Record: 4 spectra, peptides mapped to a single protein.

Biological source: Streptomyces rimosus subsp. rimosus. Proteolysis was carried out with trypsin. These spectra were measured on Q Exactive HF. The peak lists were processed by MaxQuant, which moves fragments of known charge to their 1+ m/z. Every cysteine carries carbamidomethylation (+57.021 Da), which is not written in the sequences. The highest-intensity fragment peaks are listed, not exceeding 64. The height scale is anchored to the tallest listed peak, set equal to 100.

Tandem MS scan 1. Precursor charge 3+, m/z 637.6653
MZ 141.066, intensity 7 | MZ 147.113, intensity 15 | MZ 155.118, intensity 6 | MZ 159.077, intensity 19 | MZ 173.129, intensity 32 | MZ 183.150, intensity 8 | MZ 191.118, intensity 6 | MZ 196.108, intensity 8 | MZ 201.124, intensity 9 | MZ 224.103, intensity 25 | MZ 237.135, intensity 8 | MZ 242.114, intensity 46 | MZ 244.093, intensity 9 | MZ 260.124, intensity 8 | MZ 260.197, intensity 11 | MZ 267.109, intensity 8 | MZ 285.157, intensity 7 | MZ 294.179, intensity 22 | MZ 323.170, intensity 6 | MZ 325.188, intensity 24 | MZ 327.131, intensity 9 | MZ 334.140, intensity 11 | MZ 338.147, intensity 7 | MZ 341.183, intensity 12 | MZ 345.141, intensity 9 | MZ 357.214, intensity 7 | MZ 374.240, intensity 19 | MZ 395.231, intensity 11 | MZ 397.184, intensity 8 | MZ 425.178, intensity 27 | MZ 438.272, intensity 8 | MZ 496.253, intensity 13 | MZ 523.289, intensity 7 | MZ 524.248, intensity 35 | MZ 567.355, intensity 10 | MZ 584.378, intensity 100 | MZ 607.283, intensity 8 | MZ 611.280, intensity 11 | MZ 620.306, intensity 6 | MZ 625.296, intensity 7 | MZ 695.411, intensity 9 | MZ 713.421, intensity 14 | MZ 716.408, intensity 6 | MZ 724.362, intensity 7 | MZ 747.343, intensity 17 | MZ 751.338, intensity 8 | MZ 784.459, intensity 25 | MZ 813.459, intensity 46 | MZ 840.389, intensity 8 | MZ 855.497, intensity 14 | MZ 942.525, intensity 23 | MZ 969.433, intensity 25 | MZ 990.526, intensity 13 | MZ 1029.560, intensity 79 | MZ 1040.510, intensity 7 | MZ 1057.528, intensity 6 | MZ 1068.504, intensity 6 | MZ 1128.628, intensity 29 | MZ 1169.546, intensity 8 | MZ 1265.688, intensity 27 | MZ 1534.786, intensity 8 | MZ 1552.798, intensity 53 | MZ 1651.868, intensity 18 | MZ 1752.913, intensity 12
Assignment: GTTVSAEHVSSAAEPLNLK
Confidence: secure, 99%
Assignments:
m/z 584.378: y5
m/z 1029.560: y10
m/z 1552.798: y15
m/z 242.114: b3-H2O
m/z 173.129: TV-CO internal
m/z 1128.628: y11
m/z 1265.688: y12
m/z 425.178: SAEH internal
m/z 784.459: y7
m/z 325.188: PLN internal
m/z 942.525: y9
m/z 159.077: b2
m/z 374.240: y3
m/z 1651.868: y16
m/z 147.113: y1
m/z 713.421: y6
m/z 855.497: y8
m/z 1752.913: y17
m/z 341.183: b4-H2O
m/z 260.197: y2
m/z 567.355: y5-NH3
m/z 695.411: y6-H2O
m/z 201.124: TV internal
m/z 237.135: HV internal
m/z 438.272: PLNL internal
m/z 1534.786: y15-H2O
m/z 260.124: b3
m/z 267.109: EH internal
m/z 357.214: y6++
m/z 338.147: AEH internal
m/z 141.066: b2-H2O

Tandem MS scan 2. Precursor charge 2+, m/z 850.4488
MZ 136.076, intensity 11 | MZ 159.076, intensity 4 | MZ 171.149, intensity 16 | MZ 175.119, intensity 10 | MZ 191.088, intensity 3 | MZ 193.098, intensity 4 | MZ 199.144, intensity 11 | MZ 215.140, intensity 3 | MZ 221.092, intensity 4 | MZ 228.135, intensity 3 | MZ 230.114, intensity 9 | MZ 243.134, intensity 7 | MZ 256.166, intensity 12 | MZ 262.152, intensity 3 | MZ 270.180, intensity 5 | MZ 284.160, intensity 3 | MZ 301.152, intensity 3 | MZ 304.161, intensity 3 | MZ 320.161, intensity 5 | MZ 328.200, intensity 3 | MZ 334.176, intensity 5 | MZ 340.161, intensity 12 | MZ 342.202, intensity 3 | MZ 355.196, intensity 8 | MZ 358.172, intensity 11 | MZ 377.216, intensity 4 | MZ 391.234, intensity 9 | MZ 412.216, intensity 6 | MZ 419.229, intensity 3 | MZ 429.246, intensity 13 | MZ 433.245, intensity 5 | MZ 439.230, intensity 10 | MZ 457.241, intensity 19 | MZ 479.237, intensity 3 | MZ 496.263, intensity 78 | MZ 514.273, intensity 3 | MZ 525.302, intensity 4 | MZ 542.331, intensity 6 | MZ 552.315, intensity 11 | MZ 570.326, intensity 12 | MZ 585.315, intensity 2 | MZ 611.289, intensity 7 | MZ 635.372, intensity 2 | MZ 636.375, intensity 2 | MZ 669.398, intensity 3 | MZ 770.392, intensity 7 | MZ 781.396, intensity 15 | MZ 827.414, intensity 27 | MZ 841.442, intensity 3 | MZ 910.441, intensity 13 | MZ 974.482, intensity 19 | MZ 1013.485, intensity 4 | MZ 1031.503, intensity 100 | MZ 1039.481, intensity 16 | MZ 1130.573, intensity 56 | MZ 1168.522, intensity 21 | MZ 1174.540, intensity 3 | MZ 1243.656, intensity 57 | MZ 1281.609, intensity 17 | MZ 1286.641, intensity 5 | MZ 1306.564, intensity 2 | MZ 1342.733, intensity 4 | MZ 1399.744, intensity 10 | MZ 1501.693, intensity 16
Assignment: TGAAGVLVGFGGGAAHTTR
Confidence: secure, 99%
Assignments:
m/z 1031.503: y11
m/z 496.263: y4-H2O
m/z 1243.656: y13
m/z 1130.573: y12
m/z 827.414: y9
m/z 457.241: b6
m/z 974.482: y10
m/z 429.246: a6
m/z 570.326: b7
m/z 340.161: b5-H2O
m/z 358.172: b5
m/z 552.315: b7-H2O
m/z 439.230: b6-H2O
m/z 175.119: y1
m/z 1399.744: y15
m/z 230.114: b3
m/z 770.392: y8
m/z 542.331: a7
m/z 270.180: GVL internal
m/z 1342.733: y14
m/z 1013.485: y11-H2O
m/z 159.076: b2
m/z 377.216: y3
m/z 228.135: AGV internal
m/z 514.273: y4
m/z 301.152: b4
m/z 479.237: y10-NH3++
m/z 841.442: precursor-H2O++
m/z 669.398: b8
m/z 585.315: y5

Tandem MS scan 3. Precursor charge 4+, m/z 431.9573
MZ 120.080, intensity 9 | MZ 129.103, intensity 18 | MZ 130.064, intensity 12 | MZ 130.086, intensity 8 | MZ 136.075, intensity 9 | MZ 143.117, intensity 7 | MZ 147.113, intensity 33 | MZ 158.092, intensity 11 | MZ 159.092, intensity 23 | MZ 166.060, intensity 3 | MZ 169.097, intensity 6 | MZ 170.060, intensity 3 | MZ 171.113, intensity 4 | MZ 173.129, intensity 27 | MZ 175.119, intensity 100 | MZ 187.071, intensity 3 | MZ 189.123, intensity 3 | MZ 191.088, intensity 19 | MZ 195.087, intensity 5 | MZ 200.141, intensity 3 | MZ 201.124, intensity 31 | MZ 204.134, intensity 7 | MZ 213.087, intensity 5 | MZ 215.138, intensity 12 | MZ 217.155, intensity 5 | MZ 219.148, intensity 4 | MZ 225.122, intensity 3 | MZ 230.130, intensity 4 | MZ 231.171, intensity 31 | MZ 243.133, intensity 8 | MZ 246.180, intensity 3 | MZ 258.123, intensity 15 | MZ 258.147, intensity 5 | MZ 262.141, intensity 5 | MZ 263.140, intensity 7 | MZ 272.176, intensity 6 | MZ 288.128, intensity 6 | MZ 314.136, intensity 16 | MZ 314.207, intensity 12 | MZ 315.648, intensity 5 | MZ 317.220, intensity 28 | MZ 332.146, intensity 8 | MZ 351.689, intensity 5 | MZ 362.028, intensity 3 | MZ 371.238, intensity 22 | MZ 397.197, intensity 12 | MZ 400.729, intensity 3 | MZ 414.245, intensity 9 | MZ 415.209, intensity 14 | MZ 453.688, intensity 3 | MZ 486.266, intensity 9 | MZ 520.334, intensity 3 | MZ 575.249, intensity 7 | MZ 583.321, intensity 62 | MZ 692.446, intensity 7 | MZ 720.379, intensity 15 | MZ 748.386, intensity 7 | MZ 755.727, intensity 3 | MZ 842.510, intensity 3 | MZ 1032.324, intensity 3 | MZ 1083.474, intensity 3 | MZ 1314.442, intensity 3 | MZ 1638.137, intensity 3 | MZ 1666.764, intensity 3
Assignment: GHHWGMEAVHPDVPR
Confidence: secure, 99%
Assignments:
m/z 175.119: y1
m/z 583.321: y5
m/z 159.092: W immonium
m/z 371.238: y3
m/z 314.136: b3-H2O
m/z 720.379: y6
m/z 158.092: y1-NH3
m/z 486.266: y4
m/z 332.146: b3
m/z 575.249: b5
m/z 143.117: AV-CO internal
m/z 272.176: y2
m/z 288.128: b5++
m/z 213.087: PD internal
m/z 195.087: b2
m/z 351.689: y6-H2O++
m/z 171.113: AV internal
m/z 453.688: b8++

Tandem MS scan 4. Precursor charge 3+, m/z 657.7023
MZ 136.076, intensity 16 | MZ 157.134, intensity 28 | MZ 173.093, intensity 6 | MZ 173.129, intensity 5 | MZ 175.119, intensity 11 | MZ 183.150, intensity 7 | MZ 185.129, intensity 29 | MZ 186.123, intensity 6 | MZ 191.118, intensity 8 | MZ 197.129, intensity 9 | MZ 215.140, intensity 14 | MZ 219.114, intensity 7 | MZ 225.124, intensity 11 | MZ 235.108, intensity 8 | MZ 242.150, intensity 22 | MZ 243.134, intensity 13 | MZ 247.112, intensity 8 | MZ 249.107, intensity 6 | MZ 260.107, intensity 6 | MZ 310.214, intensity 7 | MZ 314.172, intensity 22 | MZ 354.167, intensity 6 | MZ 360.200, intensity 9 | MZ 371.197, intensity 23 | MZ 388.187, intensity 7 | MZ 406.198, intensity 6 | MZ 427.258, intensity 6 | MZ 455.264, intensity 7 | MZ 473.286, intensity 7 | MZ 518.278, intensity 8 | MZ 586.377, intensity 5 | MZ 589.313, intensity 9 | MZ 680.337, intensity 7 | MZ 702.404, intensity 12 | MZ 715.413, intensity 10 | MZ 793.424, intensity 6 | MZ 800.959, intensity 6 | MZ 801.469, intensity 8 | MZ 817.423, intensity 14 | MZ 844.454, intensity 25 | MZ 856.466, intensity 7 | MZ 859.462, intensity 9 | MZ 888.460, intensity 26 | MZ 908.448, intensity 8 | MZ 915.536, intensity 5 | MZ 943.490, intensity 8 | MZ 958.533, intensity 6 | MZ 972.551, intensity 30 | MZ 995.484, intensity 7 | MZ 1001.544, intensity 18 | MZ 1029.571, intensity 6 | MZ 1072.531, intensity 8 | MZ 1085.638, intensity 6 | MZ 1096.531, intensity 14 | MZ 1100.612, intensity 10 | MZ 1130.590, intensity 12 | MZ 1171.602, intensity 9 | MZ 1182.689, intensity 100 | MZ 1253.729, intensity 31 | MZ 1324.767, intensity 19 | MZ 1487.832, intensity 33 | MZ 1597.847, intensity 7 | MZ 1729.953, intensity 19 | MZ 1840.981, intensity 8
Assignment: LQEIYAAPIKEELIGQR
Confidence: secure, 99%
Assignments:
m/z 1182.689: y10
m/z 1487.832: y13
m/z 1253.729: y11
m/z 972.551: y8
m/z 844.454: y7
m/z 371.197: b3
m/z 242.150: b2
m/z 1729.953: y15
m/z 1324.767: y12
m/z 136.076: Y immonium
m/z 215.140: EI-CO internal
m/z 243.134: EI internal
m/z 175.119: y1
m/z 225.124: b2-NH3
m/z 715.413: y6
m/z 360.200: y3
m/z 235.108: YA internal
m/z 1840.981: y16-NH3
m/z 856.466: y15-H2O++
m/z 388.187: EIY-H2O internal
m/z 473.286: y4
m/z 1085.638: y9
m/z 800.959: y14++
m/z 406.198: EIY internal
m/z 354.167: b3-NH3
m/z 586.377: y5

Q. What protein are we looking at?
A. Oxidoreductase (SRIMR7_22680, A0ABY3Z624).

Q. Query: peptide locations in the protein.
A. LQEIYAAPIKEELIGQR (107-123), GTTVSAEHVSSAAEPLNLK (162-180), TGAAGVLVGFGGGAAHTTR (207-225), GHHWGMEAVHPDVPR (298-312).

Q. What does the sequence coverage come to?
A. The sequence coverage is 70 of 375 residues, equal to 19%.